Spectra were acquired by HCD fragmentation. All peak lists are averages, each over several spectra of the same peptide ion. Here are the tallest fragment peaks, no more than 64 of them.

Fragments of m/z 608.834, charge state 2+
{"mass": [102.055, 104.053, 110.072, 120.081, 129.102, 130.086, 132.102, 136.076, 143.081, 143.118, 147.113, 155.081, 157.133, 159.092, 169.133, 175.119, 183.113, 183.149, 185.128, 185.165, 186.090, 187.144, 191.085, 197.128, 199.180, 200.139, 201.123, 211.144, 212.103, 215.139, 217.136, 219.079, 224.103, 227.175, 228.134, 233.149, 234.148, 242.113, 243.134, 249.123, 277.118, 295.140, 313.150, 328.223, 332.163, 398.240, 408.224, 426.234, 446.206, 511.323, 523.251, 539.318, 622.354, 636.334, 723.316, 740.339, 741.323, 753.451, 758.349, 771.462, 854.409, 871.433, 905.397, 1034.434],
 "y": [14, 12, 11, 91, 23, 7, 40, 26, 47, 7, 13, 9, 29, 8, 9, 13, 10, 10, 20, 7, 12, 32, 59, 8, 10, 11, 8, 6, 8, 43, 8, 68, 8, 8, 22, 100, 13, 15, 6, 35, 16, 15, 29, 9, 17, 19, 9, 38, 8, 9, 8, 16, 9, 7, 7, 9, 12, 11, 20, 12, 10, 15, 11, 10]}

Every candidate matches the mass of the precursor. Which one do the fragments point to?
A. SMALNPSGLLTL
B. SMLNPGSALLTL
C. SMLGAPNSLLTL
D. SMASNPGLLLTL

B: SMLNPGSALLTL.

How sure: 0.99
Marked peaks:
y1: 132.102
y2: 233.149
y8: 771.462
b2: 219.079
b3: 332.163
b4: 446.206
b8: 758.349
b9: 871.433
y2-H2O: 215.139
y3-H2O: 328.223
y8-H2O: 753.451
b8-H2O: 740.339
b8-NH3: 741.323
b9-NH3: 854.409
a2: 191.085
int PGS-H2O: 224.103
int PGS: 242.113
int PGSA: 313.150
int PGSAL: 426.234
int PGSALL: 539.318
imm. M: 104.053
y2+i: 234.148